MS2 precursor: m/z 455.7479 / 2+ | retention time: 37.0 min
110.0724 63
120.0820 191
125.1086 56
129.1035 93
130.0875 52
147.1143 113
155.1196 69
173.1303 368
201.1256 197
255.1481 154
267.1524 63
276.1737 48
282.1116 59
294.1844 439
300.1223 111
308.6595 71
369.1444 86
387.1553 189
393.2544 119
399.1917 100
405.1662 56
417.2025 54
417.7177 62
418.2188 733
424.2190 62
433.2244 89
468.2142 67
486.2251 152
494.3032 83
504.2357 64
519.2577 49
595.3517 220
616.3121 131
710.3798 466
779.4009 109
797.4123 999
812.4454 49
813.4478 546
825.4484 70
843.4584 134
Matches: {"ISSELFSK": "90%"}
PTMs: none | Formula: C41H67N9O14 | Calculated mass: 909.4807 Da | Bonds covered: 4 of 7 | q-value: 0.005 | Protein match: Synaptonemal complex protein 2-like (SYCP2L, Q5T4T6) | Location: 414-421 | Organism: Homo sapiens | Order taken from the database: S3-E4, L5-S7
Explained peaks:
- Imm-F, 120.0820
- y1-H2O+, 129.1035
- y1-NH3+, 130.0875
- y1+, 147.1143
- a2+, 173.1303
- b2+, 201.1256
- b4-H2O+, 399.1917
- b4+, 417.2025
- y4+, 494.3032
- y6+, 710.3798
- y7-H2O+, 779.4009
- y7+, 797.4123

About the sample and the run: Derived from Homo sapiens. Recorded for this sample: strain: HEK293T; material: cells. Digest: trypsin. Measured on Orbitrap Fusion Lumos.